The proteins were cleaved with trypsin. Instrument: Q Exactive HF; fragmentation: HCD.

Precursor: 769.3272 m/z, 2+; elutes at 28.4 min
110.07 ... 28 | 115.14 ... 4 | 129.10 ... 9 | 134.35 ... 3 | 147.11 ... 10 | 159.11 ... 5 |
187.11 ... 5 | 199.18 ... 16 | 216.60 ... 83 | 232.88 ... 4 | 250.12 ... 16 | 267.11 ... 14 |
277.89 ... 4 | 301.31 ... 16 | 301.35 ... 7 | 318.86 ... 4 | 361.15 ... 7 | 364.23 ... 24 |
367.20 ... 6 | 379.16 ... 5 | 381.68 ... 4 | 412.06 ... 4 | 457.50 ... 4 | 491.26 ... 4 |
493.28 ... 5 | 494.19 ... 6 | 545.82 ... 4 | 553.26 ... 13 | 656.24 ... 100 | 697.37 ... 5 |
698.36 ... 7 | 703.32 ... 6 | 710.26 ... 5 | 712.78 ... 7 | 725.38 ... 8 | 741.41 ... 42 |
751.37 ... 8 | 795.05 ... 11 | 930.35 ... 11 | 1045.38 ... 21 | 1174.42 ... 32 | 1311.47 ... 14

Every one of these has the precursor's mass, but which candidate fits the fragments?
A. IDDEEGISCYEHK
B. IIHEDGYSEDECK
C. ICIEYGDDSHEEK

Choice B (IIHEDGYSEDECK). In terms of matched b and y ions, the counts are 2 for A, 13 for B and 2 for C.

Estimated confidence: 0.99
Ion assignments: 110.07 -> imm. H, 129.10 -> y1-H2O, 147.11 -> y1, 199.18 -> a2, 250.12 -> y2, 267.11 -> int HE, 361.15 -> y3-H2O, 364.23 -> b3, 379.16 -> y3, 493.28 -> b4, 494.19 -> y4, 656.24 -> y11++, 710.26 -> y6, 712.78 -> y12++, 930.35 -> y8, 1045.38 -> y9, 1174.42 -> y10, 1311.47 -> y11